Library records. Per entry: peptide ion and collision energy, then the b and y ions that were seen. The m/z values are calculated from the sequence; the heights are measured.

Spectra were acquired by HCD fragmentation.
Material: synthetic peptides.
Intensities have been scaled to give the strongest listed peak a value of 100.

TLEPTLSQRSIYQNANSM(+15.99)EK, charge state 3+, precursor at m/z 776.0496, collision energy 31
147.113: 4 = y(1)+
215.139: 71 = b(2)+
276.155: 4 = y(2)+
344.182: 15 = b(3)+
423.191: 1 = y(3)+
441.234: 4 = b(4)+
510.223: 6 = y(4)+
624.266: 8 = y(5)+
695.303: 6 = y(6)+
728.846: 1 = y(12)++
792.875: 5 = y(13)++
809.346: 13 = y(7)+
836.391: 25 = y(14)++
892.933: 16 = y(15)++
937.404: 7 = y(8)+
943.457: 15 = y(16)++
952.479: 4 = b(17)++
991.984: 100 = y(17)++
1056.505: 28 = y(18)++
1100.468: 7 = y(9)+
1226.674: 1 = b(11)+

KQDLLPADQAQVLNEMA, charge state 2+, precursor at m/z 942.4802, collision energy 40
221.095: 22 = y(2)+
257.161: 20 = b(2)+
372.188: 31 = b(3)+
441.240: 5 = b(8)++
464.181: 2 = y(4)+
485.272: 37 = b(4)+
505.269: 4 = b(9)++
540.788: 10 = b(10)++
598.356: 100 = b(5)+
604.817: 2 = b(11)++
654.351: 3 = b(12)++
766.446: 13 = b(7)+
881.473: 15 = b(8)+
1009.531: 8 = b(9)+
1080.568: 13 = b(10)+
1208.627: 8 = b(11)+
1307.695: 2 = b(12)+

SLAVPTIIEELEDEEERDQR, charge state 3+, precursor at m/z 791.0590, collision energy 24
175.119: 1 = y(1)+
201.123: 14 = b(2)+
272.160: 36 = b(3)+
303.178: 5 = y(2)+
371.229: 11 = b(4)+
468.282: 1 = b(5)+
481.220: 1 = y(7)++
574.306: 1 = y(4)+
724.318: 1 = y(11)++
788.840: 1 = y(12)++
795.497: 1 = b(8)+
845.382: 2 = y(13)++
901.924: 1 = y(14)++
952.448: 2 = y(15)++
961.433: 1 = y(7)+
1000.974: 100 = y(16)++
1050.508: 8 = y(17)++
1086.027: 24 = y(18)++

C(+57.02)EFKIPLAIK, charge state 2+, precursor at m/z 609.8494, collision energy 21
147.113: 85 = y(1)+
260.197: 35 = y(2)+
290.081: 100 = b(2)+
331.234: 21 = y(3)+
437.149: 32 = b(3)+
465.313: 28 = y(8)++
480.255: 37 = b(8)++
536.797: 26 = b(9)++
541.371: 71 = y(5)+
565.244: 20 = b(4)+
654.455: 49 = y(6)+
678.328: 60 = b(5)+
782.550: 44 = y(7)+
888.465: 10 = b(7)+
929.618: 100 = y(8)+
959.502: 63 = b(8)+
1072.586: 79 = b(9)+

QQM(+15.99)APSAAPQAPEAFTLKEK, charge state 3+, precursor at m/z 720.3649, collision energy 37
147.113: 16 = y(1)+
257.124: 21 = b(2)+
276.155: 17 = y(2)+
404.160: 11 = b(3)+
404.250: 30 = y(3)+
475.197: 21 = b(4)+
517.334: 21 = y(4)+
531.795: 38 = y(9)++
567.314: 4 = y(10)++
618.382: 23 = y(5)+
631.343: 9 = y(11)++
679.869: 13 = y(12)++
730.319: 28 = b(7)+
765.451: 21 = y(6)+
801.356: 44 = b(8)+
836.488: 32 = y(7)+
965.530: 19 = y(8)+
1062.583: 100 = y(9)+
1133.620: 35 = y(10)+
1261.679: 4 = y(11)+
1358.731: 27 = y(12)+

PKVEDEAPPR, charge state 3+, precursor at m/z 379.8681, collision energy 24
175.119: 11 = y(1)+
185.116: 25 = y(3)++
220.634: 5 = y(4)++
226.155: 3 = b(2)+
272.172: 17 = y(2)+
285.150: 7 = b(5)++
325.223: 2 = b(3)+
349.671: 9 = b(6)++
369.224: 100 = y(3)+
385.190: 11 = b(7)++
433.716: 1 = b(8)++
440.262: 21 = y(4)+
454.266: 4 = b(4)+
520.772: 3 = y(9)++
569.293: 8 = b(5)+
569.304: 8 = y(5)+
684.331: 1 = y(6)+
698.336: 15 = b(6)+
769.373: 7 = b(7)+
813.374: 1 = y(7)+

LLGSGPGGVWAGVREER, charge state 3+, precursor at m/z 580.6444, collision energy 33
175.119: 5 = y(1)+
227.175: 9 = b(2)+
284.197: 2 = b(3)+
304.162: 8 = y(2)+
371.229: 1 = b(4)+
373.201: 1 = y(6)++
408.720: 1 = y(7)++
428.250: 1 = b(5)+
433.204: 1 = y(3)+
501.759: 3 = y(8)++
551.294: 1 = y(9)++
579.804: 4 = y(10)++
589.305: 1 = y(4)+
608.315: 7 = y(11)++
656.841: 19 = y(12)++
685.352: 19 = y(13)++
688.374: 1 = y(5)+
728.868: 12 = y(14)++
745.395: 1 = y(6)+
757.379: 100 = y(15)++
783.407: 1 = b(16)++
813.921: 11 = y(16)++
816.432: 1 = y(7)+
1002.512: 1 = y(8)+
1158.601: 1 = y(10)+
1215.623: 1 = y(11)+

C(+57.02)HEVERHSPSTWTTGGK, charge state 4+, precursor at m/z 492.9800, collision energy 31
147.113: 11 = y(1)+
181.605: 2 = y(4)++
204.134: 15 = y(2)+
232.129: 3 = y(5)++
261.156: 52 = y(3)+
298.097: 27 = b(2)+
325.169: 3 = y(6)++
345.819: 3 = b(8)+++
362.203: 65 = y(4)+
378.170: 3 = b(9)+++
407.181: 4 = b(10)+++
427.139: 12 = b(3)+
463.251: 100 = y(5)+
474.709: 18 = b(7)++
518.225: 42 = b(8)++
566.751: 4 = b(9)++
610.267: 35 = b(10)++
649.330: 37 = y(6)+
660.791: 28 = b(11)++
750.378: 8 = y(7)+
837.410: 3 = y(8)+
1035.443: 9 = b(8)+

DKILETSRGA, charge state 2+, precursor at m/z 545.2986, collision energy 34
147.076: 1 = y(2)+
244.129: 35 = b(2)+
303.178: 1 = y(3)+
357.213: 29 = b(3)+
367.196: 1 = y(7)++
390.210: 4 = y(4)+
470.297: 6 = b(4)+
472.264: 1 = b(8)++
487.785: 8 = y(9)++
491.257: 20 = y(5)+
500.775: 1 = b(9)++
599.340: 2 = b(5)+
620.300: 41 = y(6)+
700.388: 1 = b(6)+
733.384: 100 = y(7)+
846.468: 55 = y(8)+

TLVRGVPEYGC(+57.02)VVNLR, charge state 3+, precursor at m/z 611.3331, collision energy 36
175.119: 21 = y(1)+
215.139: 9 = b(2)+
288.203: 7 = y(2)+
313.703: 2 = b(6)++
314.207: 1 = b(3)+
362.229: 5 = b(7)++
380.710: 4 = y(6)++
402.246: 27 = y(3)+
470.309: 7 = b(4)+
501.314: 76 = y(4)+
527.330: 11 = b(5)+
536.793: 2 = b(10)++
600.383: 56 = y(5)+
603.800: 2 = y(10)++
626.398: 58 = b(6)+
760.413: 38 = y(6)+
809.430: 10 = y(14)++
817.435: 75 = y(7)+
852.494: 100 = b(8)+
980.498: 28 = y(8)+
1015.557: 8 = b(9)+
1072.579: 15 = b(10)+
1109.541: 9 = y(9)+
1206.594: 2 = y(10)+
1232.609: 4 = b(11)+

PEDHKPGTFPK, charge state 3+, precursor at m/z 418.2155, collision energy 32
147.113: 43 = y(1)+
227.103: 20 = b(2)+
244.166: 77 = y(2)+
304.145: 29 = b(5)++
323.682: 26 = y(6)++
342.130: 27 = b(3)+
381.182: 14 = b(7)++
391.234: 17 = y(3)+
456.259: 34 = y(8)++
479.188: 17 = b(4)+
549.303: 27 = y(5)+
607.283: 12 = b(5)+
646.356: 100 = y(6)+

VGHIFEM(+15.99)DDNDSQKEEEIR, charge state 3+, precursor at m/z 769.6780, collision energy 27
175.119: 8 = y(1)+
288.203: 32 = y(2)+
294.156: 85 = b(3)+
407.240: 33 = b(4)+
509.762: 19 = y(8)++
546.288: 8 = y(4)+
554.309: 14 = b(5)+
567.275: 5 = y(9)++
624.297: 20 = y(10)++
675.331: 21 = y(5)+
681.810: 13 = y(11)++
683.351: 10 = b(6)+
739.324: 10 = y(12)++
803.426: 13 = y(6)+
812.841: 18 = y(13)++
950.897: 100 = y(15)++
1007.439: 49 = y(16)++
1010.415: 9 = b(17)++

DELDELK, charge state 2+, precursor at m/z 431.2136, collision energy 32
147.113: 39 = y(1)+
245.077: 85 = b(2)+
260.197: 59 = y(2)+
309.179: 1 = y(5)++
358.161: 59 = b(3)+
389.239: 20 = y(3)+
473.188: 1 = b(4)+
504.266: 76 = y(4)+
602.230: 1 = b(5)+
617.350: 100 = y(5)+
746.393: 4 = y(6)+